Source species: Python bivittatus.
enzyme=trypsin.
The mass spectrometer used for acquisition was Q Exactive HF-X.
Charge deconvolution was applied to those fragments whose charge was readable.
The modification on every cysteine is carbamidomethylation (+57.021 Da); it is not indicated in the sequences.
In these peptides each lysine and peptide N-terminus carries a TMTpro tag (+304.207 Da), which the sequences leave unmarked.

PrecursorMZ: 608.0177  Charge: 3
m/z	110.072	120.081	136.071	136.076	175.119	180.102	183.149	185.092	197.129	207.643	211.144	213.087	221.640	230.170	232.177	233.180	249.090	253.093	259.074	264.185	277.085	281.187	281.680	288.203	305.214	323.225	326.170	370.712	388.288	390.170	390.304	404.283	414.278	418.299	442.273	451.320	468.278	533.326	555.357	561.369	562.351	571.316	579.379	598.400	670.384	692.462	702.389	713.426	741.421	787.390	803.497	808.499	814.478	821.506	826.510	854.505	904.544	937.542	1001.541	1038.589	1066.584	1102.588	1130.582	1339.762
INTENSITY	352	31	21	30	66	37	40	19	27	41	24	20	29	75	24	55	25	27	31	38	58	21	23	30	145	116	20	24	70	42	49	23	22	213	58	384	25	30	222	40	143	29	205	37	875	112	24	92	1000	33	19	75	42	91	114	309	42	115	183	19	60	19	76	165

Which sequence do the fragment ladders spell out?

With m/z 608.0177 and charge 3+, the precursor has a neutral mass of 1821.031 Da.

For the y series, read from the C-terminus and start from water plus a proton (19.018):
y1 451.320: +432.302 = K(+304.21)
y2 579.379: +128.059 = Q
y3 692.462: +113.083 = L/I
y4 821.506: +129.044 = E
Between the last y ion and the whole peptide (MH+): 1000.53 = unidentified residues

We read the b series from the N-terminus, starting from a proton (1.007):
b1 418.299: +417.292 = L/I with the terminal +304.21
b2 555.357: +137.058 = H
b3 670.384: +115.027 = D
b4 741.421: +71.037 = A
b5 854.505: +113.084 = L/I
b6 1001.541: +147.036 = M(+15.99)
b7 1130.582: +129.041 = E
From: last b ion; to: whole peptide (MH+ - H2O); difference: 673.45 = unidentified residues

It matches LHDALM[+15.9949]ELQK, which is 1821.032 Da by calculation. Caveat: nothing in these steps tells L from I.

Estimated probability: 99%
Matched peaks: y1 = 451.320 | y2 = 579.379 | y3 = 692.462 | y4 = 821.506 | b1 = 418.299 | b2 = 555.357 | b3 = 670.384 | b4 = 741.421 | b5 = 854.505 | b6 = 1001.541 | b7 = 1130.582 | y2-H2O = 561.369 | y2-NH3 = 562.351 | y2-NH3++ = 281.680 | y4-H2O = 803.497 | y5-CH4SO = 904.544 | b6-CH4SO = 937.542 | b7-CH4SO = 1066.584 | a1 = 390.304 | a4 = 713.426 | a5 = 826.510 | a7 = 1102.588 | int M[+15.9949]E-CO = 249.090 | int HD = 253.093 | int M[+15.9949]E-H2O = 259.074 | int M[+15.9949]E = 277.085 | int LM[+15.9949]E = 390.170 | immonium H = 110.072 | tag ion = 305.214